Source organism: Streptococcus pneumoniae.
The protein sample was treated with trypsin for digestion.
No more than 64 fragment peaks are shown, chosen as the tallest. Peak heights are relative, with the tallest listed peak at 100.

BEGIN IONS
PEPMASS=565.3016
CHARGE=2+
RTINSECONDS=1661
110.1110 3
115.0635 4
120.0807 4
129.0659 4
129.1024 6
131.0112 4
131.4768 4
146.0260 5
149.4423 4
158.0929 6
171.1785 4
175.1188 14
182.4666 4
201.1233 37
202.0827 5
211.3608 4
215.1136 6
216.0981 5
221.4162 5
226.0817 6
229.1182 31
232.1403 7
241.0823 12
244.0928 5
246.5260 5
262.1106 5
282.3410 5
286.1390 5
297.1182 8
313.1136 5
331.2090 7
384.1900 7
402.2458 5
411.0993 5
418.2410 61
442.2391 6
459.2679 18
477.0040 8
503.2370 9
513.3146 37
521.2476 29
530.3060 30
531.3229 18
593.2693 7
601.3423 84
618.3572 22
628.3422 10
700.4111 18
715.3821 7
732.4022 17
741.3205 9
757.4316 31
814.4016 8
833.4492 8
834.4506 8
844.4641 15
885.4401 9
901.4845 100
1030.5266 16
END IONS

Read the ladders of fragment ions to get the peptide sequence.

Precursor: m/z 565.3016; charge: 2+; neutral mass: 1128.589 Da.

y series from the C-terminal end, starting value H2O + H+ (19.018):
y1 175.1188: +156.1010 = R
y? 402.2458: +227.1270 = perhaps A + R, or L/I + N, or Q + V (order unknown)
y? 459.2679: +57.0221 = G
y? 530.3060: +71.0381 = A
y? 601.3423: +71.0363 = A
y? 700.4111: +99.0688 = V
y? 757.4316: +57.0205 = G
y? 844.4641: +87.0325 = S
y? 901.4845: +57.0204 = G
y? 1030.5266: +129.0421 = E
From: last y ion; to: whole peptide (MH+); difference: 99.07 = V

b ladder (N-terminus first), start = proton (1.007):
b2 229.1182: +228.1109 = perhaps D + L/I, or E + V, or M + P (order unknown)
b3 286.1390: +57.0208 = G

From these steps alone: VEGSGVAAG<gap 227.1270>R.

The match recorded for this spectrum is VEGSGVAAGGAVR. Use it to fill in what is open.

- GAV: calculated 227.127, observed 227.1270
Whole peptide: calculated 1128.589 Da, measured 1128.589.

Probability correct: 0.99
Fragment matches: 129.0659 [AG internal], 158.0929 [y1-17], 175.1188 [y1], 201.1233 [a2], 202.0827 [GSG internal], 229.1182 [b2], 286.1390 [b3], 402.2458 [y4], 442.2391 [y5-17], 459.2679 [y5], 530.3060 [y6], 601.3423 [y7], 700.4111 [y8], 757.4316 [y9], 844.4641 [y10], 901.4845 [y11], 1030.5266 [y12]